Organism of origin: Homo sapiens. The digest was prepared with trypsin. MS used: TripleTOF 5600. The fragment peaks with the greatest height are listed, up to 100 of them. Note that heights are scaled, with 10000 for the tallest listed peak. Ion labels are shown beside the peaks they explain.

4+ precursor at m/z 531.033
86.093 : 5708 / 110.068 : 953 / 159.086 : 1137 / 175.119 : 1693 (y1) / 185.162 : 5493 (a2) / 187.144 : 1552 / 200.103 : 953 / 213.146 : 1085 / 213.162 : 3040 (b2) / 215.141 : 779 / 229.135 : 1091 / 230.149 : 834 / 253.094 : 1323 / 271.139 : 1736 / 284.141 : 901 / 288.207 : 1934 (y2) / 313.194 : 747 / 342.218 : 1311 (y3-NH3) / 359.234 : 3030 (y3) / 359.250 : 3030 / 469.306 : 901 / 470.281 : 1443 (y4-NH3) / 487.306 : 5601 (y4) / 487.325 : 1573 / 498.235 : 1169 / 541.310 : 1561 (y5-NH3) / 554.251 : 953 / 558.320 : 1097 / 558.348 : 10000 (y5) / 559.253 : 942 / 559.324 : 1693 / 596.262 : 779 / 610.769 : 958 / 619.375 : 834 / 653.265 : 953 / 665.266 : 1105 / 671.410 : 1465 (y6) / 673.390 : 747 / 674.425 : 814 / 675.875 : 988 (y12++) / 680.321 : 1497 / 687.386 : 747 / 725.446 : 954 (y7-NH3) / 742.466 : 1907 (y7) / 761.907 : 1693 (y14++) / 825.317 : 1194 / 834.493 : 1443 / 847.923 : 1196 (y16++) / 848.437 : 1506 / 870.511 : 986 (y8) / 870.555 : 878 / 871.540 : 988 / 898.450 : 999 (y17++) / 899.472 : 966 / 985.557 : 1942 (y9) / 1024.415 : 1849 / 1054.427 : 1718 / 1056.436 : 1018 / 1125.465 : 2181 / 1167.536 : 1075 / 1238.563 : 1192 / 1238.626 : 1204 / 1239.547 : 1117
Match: IVITGDGDIDHDQALAQAIR - 0.99
PTMs: none
Molecular formula: C90H149N27O32
Calculated mass: 2120.0862 Da
Bonds covered: 14 of 19
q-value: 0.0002
From protein: Band 4.1-like protein 2 (EPB41L2, O43491)
Taxon: Homo sapiens